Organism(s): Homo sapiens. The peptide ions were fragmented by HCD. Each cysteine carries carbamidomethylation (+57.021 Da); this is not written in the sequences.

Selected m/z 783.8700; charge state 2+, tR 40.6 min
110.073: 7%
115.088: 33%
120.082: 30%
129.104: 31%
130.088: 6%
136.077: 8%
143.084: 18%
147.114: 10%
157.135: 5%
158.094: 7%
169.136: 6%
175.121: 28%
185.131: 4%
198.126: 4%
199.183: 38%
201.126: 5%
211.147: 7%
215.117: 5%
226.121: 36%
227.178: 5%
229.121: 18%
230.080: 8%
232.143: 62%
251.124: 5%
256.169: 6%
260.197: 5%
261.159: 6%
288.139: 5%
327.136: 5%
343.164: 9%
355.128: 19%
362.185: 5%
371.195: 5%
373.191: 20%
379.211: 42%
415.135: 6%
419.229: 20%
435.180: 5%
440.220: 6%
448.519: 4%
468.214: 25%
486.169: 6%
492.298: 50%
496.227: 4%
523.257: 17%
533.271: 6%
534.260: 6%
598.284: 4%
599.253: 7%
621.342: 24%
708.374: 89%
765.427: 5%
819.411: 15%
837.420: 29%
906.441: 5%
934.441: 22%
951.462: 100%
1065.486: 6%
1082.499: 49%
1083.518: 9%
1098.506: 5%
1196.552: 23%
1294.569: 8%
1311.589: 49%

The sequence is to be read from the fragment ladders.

The precursor at m/z 783.8700 with charge 2+ has a neutral mass of 1565.725 Da.

For the y series, read from the C-terminus and start from water plus a proton (19.018):
y1 175.121: +156.103 = R
y2 232.143: +57.022 = G
y3 379.211: +147.068 = F
y4 492.298: +113.087 = L/I
y5 621.342: +129.044 = E
y6 708.374: +87.032 = S
y7 837.420: +129.046 = E
y8 951.462: +114.042 = N
y9 1082.499: +131.037 = M
y10 1196.552: +114.053 = N
y11 1311.589: +115.037 = D
From the end of the y ladder to the whole peptide (MH+): 255.14 = an unread stretch

b series, read from the N-terminus, beginning at a proton (1.007):
b2 143.084: +142.077 = a gap consistent with A + A
b3 256.169: +113.085 = L/I
b4 371.195: +115.026 = D

Partial sequence: [gap 142.077]LDNMNESELFGR. L = Leu or Ile.

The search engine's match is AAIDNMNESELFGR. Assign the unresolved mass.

Gap 142.077 -> AA (142.074)
Total: 1565.714 Da calculated, 1565.725 Da from the precursor.

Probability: 99%
Assignments: 115.088 a2; 120.082 immonium F; 143.084 b2; 157.135 int. AI-CO; 158.094 y1-NH3; 175.121 y1; 185.131 int. AI; 201.126 int. ID-CO; 215.117 y2-NH3; 229.121 int. ID; 230.080 int. DN; 232.143 y2; 256.169 b3; 343.164 int. IDN; 362.185 y3-NH3; 371.195 b4; 379.211 y3; 468.214 b5-NH3; 492.298 y4; 599.253 b6-NH3; 621.342 y5; 708.374 y6; 819.411 y7-H2O; 837.420 y7; 934.441 y8-NH3; 951.462 y8; 1065.486 y9-NH3; 1082.499 y9; 1196.552 y10; 1294.569 y11-NH3; 1311.589 y11